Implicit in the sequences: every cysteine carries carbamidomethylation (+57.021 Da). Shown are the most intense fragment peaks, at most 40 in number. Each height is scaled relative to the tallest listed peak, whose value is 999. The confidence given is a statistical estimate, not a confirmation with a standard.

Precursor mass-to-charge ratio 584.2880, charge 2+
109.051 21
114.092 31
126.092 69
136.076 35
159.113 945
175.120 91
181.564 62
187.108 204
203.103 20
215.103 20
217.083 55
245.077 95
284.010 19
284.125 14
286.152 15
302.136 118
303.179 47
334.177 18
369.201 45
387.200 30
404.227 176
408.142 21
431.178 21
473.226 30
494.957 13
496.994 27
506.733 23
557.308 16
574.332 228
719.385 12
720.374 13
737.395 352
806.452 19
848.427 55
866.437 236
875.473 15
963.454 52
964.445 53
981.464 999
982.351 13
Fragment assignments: 175.120 [y1 +R] | 303.179 [y2 +Q] | 404.227 [y3 +T] | 574.332 [y4 +K(ac)] | 737.395 [y5 +Y] | 369.201 [y5^2] | 866.437 [y6 +E] | 981.464 [y7 +D] | 187.108 [b2 +SV] | 302.136 [b3 +D] | 431.178 [b4 +E] | 286.152 [y2-NH3] | 387.200 [y3-NH3] | 557.308 [y4-NH3] | 719.385 [y5-H2O] | 720.374 [y5-NH3] | 848.427 [y6-H2O] | 963.454 [y7-H2O] | 964.445 [y7-NH3] | 284.125 [b3-H2O] | 159.113 [a2] | 215.103 [internal VD] | 217.083 [internal DE-CO] | 245.077 [internal DE] | 334.177 [internal YK(ac)] | 408.142 [internal DEY] | 126.092 [imm. K(ac)-NH3] | 136.076 [imm. Y]
Proposed sequence: SVDEYK(ac)TQR (confidence 99%)
Modified residues: acetylation on K6 | Formula: C49H78N14O19 | Calculated mass: 1166.5568 Da | Precursor error: +4.0 ppm | Explained intensity: 93% | Bond coverage: 7 of 8 | Neutral mass: 1166.561 Da

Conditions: The sample was obtained from Saccharomyces cerevisiae. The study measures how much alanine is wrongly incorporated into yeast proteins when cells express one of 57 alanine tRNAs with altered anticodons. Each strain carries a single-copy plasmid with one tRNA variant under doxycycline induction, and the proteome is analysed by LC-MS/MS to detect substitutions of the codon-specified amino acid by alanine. The sample: material: cells; medium: medium lacking leucine and uracil. Proteins were digested with trypsin. The spectra come from Orbitrap Eclipse, and fragmentation was by HCD.